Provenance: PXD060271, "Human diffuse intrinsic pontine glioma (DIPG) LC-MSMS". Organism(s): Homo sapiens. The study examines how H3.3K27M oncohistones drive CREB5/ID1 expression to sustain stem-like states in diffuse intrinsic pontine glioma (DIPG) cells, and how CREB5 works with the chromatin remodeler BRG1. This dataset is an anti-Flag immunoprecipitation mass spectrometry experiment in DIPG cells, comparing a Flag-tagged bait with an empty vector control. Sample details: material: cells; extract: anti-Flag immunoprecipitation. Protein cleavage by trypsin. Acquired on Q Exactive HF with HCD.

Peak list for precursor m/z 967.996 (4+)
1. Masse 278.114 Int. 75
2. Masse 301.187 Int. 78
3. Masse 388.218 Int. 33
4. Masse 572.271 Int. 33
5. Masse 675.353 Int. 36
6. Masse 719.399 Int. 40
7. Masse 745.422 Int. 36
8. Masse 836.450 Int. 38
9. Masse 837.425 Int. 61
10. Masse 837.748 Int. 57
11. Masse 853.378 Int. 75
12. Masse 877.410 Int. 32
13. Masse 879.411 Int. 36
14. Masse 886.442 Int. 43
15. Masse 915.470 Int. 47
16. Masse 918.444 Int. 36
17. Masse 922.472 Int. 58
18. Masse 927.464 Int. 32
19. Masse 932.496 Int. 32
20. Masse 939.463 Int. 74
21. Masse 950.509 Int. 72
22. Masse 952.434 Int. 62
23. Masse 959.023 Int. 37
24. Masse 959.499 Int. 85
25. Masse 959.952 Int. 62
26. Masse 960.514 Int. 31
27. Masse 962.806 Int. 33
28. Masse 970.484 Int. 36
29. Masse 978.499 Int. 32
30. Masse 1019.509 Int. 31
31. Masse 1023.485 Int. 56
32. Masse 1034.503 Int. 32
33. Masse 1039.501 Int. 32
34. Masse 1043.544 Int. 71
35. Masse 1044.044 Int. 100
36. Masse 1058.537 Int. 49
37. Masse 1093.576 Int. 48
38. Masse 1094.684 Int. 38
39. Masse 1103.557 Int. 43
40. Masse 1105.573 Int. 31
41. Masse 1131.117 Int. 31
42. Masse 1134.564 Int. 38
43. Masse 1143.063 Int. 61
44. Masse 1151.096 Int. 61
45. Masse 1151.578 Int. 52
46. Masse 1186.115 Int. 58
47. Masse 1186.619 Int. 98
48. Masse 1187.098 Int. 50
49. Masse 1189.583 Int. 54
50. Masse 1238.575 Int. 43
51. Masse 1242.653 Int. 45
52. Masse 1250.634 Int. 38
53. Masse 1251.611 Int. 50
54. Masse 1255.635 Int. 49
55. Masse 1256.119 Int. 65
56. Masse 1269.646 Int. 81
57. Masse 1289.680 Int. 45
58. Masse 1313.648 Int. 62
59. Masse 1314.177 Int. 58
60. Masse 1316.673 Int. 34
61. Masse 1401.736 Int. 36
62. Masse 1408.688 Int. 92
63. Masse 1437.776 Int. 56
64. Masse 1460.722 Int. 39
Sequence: SGPPGEEAQVASQFIADVIENSQIIQKEDLC[Propionamide]ISPGK
Estimated confidence: about even, 40%
Competing matches: none
Precursor neutral mass: 3867.955 Da
Ions assigned:
301.187 → y3
388.218 → y4
675.353 → y6
1401.736 → y12
922.472 → y16 2+
1043.544 → y18 2+
1186.115 → y21 2+
1242.653 → y22 2+
853.378 → b9
952.434 → b10
1023.485 → b11
1238.575 → b13
886.442 → y8-NH3
978.499 → y17-NH3 2+
1044.044 → y18 2+ isotope
1186.619 → y21 2+ isotope